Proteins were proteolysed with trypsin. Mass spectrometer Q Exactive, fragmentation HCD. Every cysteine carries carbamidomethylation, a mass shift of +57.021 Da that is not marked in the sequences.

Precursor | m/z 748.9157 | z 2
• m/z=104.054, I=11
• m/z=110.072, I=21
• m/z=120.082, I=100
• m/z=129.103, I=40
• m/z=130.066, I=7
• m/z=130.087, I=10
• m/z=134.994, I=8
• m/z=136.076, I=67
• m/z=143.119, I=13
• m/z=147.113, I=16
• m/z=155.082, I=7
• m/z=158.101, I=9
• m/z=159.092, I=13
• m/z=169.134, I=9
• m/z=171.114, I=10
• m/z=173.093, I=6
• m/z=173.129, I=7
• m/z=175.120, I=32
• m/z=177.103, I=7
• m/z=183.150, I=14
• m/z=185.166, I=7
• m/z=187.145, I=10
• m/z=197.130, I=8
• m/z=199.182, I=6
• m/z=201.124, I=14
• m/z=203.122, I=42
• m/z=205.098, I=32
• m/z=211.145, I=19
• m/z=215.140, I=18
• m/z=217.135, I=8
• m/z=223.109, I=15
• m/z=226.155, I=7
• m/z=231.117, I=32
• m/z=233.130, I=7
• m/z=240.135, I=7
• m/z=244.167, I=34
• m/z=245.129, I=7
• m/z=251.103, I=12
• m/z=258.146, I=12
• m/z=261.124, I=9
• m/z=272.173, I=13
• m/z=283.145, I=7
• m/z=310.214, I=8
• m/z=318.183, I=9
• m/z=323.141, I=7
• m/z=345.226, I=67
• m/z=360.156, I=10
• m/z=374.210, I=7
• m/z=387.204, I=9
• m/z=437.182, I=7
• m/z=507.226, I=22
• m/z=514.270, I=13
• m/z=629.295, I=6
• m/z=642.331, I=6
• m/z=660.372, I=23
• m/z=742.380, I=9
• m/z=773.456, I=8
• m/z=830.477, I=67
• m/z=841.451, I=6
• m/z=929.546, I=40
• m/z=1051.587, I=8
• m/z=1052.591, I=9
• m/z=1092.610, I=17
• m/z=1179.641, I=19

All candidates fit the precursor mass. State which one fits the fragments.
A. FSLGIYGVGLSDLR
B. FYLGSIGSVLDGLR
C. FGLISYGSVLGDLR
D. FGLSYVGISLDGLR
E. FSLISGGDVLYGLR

D
The counts of b and y ions that match are 3 for A, 3 for B, 4 for C, 10 for D and 2 for E.

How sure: 99%
Marked peaks: immonium F = 120.082 | immonium Y = 136.076 | internal-GL-CO = 143.119 | internal-GL = 171.114 | internal-LS-CO = 173.129 | y1 = 175.120 | a2 = 177.103 | internal-LS = 201.124 | b2 = 205.098 | internal-SY-CO = 223.109 | internal-GLS-H2O = 240.135 | internal-SY = 251.103 | internal-GLS = 258.146 | b3 = 318.183 | y3 = 345.226 | b4-H2O = 387.204 | y6 = 660.372 | y7 = 773.456 | y8 = 830.477 | y9 = 929.546 | y10 = 1092.610 | y11 = 1179.641